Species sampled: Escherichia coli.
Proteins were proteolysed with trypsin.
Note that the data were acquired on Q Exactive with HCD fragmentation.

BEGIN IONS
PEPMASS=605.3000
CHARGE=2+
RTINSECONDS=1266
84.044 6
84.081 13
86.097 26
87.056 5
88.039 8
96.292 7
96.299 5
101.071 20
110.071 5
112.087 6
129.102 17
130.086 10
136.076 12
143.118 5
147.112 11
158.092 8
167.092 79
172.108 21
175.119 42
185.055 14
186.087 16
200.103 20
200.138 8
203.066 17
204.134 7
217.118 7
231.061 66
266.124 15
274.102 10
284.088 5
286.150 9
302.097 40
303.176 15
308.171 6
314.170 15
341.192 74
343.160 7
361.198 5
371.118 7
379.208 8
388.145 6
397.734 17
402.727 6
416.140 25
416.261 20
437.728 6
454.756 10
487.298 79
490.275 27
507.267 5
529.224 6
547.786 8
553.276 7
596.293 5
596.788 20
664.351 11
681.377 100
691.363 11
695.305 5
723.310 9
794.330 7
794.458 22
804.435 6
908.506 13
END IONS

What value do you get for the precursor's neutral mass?
1208.585 Da, from (m/z − 1.00728) × 2.

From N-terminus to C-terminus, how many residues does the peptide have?
It contains 10 residues.

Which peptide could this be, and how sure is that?
DDANIH[Carbamidomethyl]AIQR (high)

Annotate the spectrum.
84.044 Q-17 immonium, 86.097 L/I immonium, 87.056 N immonium, 88.039 a1, 101.071 Q immonium, 110.071 H immonium, 112.087 R-17 immonium, 158.092 y1-17, 175.119 y1, 186.087 internal AN, 203.066 a2, 231.061 b2, 266.124 internal H[Carbamidomethyl]A, 274.102 a3, 284.088 b3-18, 286.150 y2-17, 302.097 b3, 303.176 y2, 308.171 internal IH[Carbamidomethyl], 341.192 y5^2+, 379.208 internal IH[Carbamidomethyl]A, 388.145 a4, 397.734 y6^2+, 416.140 b4, 416.261 y3, 454.756 y7^2+, 487.298 y4, 490.275 y8^2+, 507.267 internal H[Carbamidomethyl]AIQ, 529.224 b5, 547.786 y9^2+, 596.293 precursor-18^2+, 596.788 precursor-17^2+, 664.351 y5-17, 681.377 y5, 695.305 a6, 723.310 b6, 794.458 y6, 908.506 y7

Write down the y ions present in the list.
y1, y2, y3, y4, y5, y6, y7, y8 and y9.

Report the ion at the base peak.
The signal at m/z 681.377 corresponds to y5, namely the last 5 residues (HAIQR), charge 1+.

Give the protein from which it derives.
Phosphoheptose isomerase (gmhA, P63225), residues 23 to 32.

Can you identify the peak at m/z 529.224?
The ion b5 accounts for m/z 529.224: the first 5 residues (DDANI), charge 1+.